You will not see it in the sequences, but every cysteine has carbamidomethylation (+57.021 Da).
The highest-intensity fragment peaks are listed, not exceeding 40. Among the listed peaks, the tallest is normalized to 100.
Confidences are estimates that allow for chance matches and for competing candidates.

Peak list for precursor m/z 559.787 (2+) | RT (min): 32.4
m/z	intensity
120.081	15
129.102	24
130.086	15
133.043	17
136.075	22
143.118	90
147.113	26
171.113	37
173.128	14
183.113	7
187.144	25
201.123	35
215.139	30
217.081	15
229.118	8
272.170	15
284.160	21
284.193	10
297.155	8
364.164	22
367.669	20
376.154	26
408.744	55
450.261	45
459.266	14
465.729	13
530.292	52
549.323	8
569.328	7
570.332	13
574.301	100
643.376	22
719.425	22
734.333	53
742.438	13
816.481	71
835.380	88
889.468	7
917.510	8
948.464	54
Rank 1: GILTCPLGCK (high)
Modified residues: only the fixed ones; Share of listed intensity explained: 53%; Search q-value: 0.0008
What each peak is:
120.081	15	n/a
129.102	24	y1-H2O
130.086	15	y1-NH3
133.043	17	immonium C(cam)
136.075	22	n/a
143.118	90	a2
147.113	26	y1
171.113	37	b2
173.128	14	n/a
183.113	7	n/a
187.144	25	internal-LT-CO
201.123	35	n/a
215.139	30	internal-LT
217.081	15	n/a
229.118	8	n/a
272.170	15	n/a
284.160	21	n/a
284.193	10	n/a
297.155	8	n/a
364.164	22	y3
367.669	20	y6++
376.154	26	n/a
408.744	55	n/a
450.261	45	n/a
459.266	14	n/a
465.729	13	y8-H2O++
530.292	52	n/a
549.323	8	n/a
569.328	7	n/a
570.332	13	n/a
574.301	100	y5
643.376	22	n/a
719.425	22	n/a
734.333	53	y6
742.438	13	n/a
816.481	71	n/a
835.380	88	y7
889.468	7	n/a
917.510	8	n/a
948.464	54	y8

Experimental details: Proteins were digested with trypsin. The technique used to fragment the peptides was HCD.